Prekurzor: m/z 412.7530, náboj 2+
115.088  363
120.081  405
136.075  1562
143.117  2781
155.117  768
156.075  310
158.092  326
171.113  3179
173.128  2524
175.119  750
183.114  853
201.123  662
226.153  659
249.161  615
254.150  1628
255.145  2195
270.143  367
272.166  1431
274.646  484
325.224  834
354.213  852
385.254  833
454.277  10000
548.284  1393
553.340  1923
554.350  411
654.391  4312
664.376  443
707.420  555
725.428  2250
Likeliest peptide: VATVS(-h2o)LPR [fairly high, 90%]
Calculated mass: 823.4916 Da | Explained intensity: 80% | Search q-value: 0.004 | Organism: Sus scrofa | Observed mass: 823.491 Da
Annotation:
454.277 y4
654.391 y6
171.113 b2
143.117 a2
173.128 int(TV-CO)
725.428 y7
255.145 y2-NH3
553.340 b6
254.150 b3-H2O
183.114 int(S(-h2o)L)
354.213 y7-H2O++
385.254 y3
155.117 int(S(-h2o)L-CO)
175.119 y1
201.123 int(TV)
707.420 y7-H2O
270.143 int(TVS(-h2o))
158.092 y1-NH3

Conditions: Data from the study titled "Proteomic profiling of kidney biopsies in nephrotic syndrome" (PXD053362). The origin of the sample is Homo sapiens. Proteins were proteolysed with trypsin. The instrument in this experiment was Orbitrap Exploris 480; ions were fragmented by HCD.